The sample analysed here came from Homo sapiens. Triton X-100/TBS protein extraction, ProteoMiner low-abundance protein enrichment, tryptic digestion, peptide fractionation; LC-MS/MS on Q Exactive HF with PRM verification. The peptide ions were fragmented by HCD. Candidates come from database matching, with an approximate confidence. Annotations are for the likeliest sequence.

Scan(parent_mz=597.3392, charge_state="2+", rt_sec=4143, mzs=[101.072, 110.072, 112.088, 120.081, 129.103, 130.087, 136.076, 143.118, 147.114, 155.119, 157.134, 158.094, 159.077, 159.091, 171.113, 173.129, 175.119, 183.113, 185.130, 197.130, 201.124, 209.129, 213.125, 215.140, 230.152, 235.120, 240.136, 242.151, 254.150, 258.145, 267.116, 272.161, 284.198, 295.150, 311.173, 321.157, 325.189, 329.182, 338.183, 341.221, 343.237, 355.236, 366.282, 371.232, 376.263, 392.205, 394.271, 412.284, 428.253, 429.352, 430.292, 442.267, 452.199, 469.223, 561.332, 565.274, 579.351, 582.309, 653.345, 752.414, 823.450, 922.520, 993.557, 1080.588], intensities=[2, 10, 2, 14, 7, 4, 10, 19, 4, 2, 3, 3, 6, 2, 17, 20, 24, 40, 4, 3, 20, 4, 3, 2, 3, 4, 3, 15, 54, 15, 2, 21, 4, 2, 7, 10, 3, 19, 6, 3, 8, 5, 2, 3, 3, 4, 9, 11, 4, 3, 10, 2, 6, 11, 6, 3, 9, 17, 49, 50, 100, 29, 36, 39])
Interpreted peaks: 823.450: y7; 254.150: b3-H2O; 752.414: y6; 653.345: y5; 183.113: b2-H2O; 1080.588: y10; 993.557: y9; 922.520: y8; 175.119: y1; 272.161: b3; 201.124: b2; 173.129: a2; 143.118: int. AV-CO; 329.182: int. SAVA; 582.309: y4; 171.113: int. AV; 242.151: int. AVA; 258.145: int. SAV; 469.223: y3; 321.157: y2-NH3; 136.076: Imm-Y; 343.237: a4; 338.183: y2; 452.199: y3-NH3; 159.077: int. SA; 355.236: int. AVAL; 185.130: int. AL; 284.198: int. VAL; 158.094: y1-NH3; 371.232: b4; 341.221: int. AVAV; 240.136: int. SAV-H2O; 157.134: int. AL-CO; 112.088: Imm-R-NH3; 442.267: b5
Best hit: ISAVAVALMYR (prob. 0.99)
Mods: none
Theoretical neutral mass: 1192.6638 Da
Cleavages seen: 10 of 10
Protein's organism: Homo sapiens
Measured neutral mass: 1192.664 Da
Stretches of unproven order: none